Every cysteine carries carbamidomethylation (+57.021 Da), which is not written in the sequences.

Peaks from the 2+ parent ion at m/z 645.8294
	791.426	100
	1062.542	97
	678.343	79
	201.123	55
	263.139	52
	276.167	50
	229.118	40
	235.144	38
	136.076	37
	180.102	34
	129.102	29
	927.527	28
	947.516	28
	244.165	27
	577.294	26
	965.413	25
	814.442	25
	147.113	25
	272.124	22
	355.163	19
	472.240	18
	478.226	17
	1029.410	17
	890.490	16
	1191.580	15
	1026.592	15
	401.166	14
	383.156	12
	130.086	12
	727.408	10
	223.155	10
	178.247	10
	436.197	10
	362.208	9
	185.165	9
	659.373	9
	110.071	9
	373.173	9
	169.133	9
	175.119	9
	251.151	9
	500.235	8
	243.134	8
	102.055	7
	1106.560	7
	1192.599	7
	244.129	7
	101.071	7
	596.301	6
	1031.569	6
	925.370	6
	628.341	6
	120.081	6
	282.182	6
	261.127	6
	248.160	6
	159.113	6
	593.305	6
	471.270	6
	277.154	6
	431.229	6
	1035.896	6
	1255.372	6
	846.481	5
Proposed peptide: VEN(deam)GVLTVSDTR (0.99)
PTMs: deamidation on N3 | Precursor mass error: -1.6 ppm | Matched intensity: 51% | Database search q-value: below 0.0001 | Residues the ladder does not order: S9-D10
Explained peaks: {"immonium E": 102.055, "y1": 175.119, "a2": 201.123, "b2": 229.118, "N(deam)GV internal": 272.124, "y2": 276.167, "a4": 373.173, "b4-H2O": 383.156, "b4": 401.166, "a5": 472.240, "y4": 478.226, "b5": 500.235, "y5": 577.294, "y11^2": 596.301, "y6": 678.343, "y7": 791.426, "y8": 890.490, "y9": 947.516, "y10": 1062.542, "y11": 1191.580}

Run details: The sample is from Prevotella intermedia ATCC 25611 = DSM 20706. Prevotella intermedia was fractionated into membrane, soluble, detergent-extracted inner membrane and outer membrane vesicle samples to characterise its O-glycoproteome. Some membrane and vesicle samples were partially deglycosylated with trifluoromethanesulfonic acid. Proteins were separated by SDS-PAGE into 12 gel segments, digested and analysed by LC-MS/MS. The proteins were cleaved with trypsin. The instrument was Orbitrap Fusion Lumos.